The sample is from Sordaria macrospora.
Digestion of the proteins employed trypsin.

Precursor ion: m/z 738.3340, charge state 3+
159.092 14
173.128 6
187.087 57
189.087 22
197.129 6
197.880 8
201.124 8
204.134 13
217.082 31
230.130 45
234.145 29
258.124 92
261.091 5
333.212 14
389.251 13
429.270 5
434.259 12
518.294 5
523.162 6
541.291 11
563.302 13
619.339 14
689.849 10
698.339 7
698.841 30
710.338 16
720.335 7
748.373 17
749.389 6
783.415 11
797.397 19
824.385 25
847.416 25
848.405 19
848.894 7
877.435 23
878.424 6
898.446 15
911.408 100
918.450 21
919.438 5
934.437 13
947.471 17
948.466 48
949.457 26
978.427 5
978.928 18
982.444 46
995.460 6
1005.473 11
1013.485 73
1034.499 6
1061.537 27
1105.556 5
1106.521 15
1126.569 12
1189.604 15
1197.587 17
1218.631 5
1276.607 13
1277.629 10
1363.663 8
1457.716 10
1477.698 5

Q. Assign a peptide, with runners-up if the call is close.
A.
1) AWMEAM[Oxidation]NSSQIAEETEGKGK - probable, 90%
2) AWM[Oxidation]EAMNSSQIAEETEGKGK - unlikely, 10%

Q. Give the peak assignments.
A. 204.13 (y2), 389.25 (y4), 518.29 (y5), 619.34 (y6), 748.37 (y7), 877.44 (y8), 948.47 (y9), 1061.54 (y10), 1189.60 (y11), 1363.66 (y13), 1477.70 (y14), 848.41 (y16++), 978.43 (y18++), 258.12 (b2), 230.13 (a2), 159.09 (Imm-W)
Probably mixed in: EIQTADVDDETLK/2 at m/z 738.86, with 720.34 (y6), 934.44 (y8), 1005.47 (y9), 1106.52 (y10)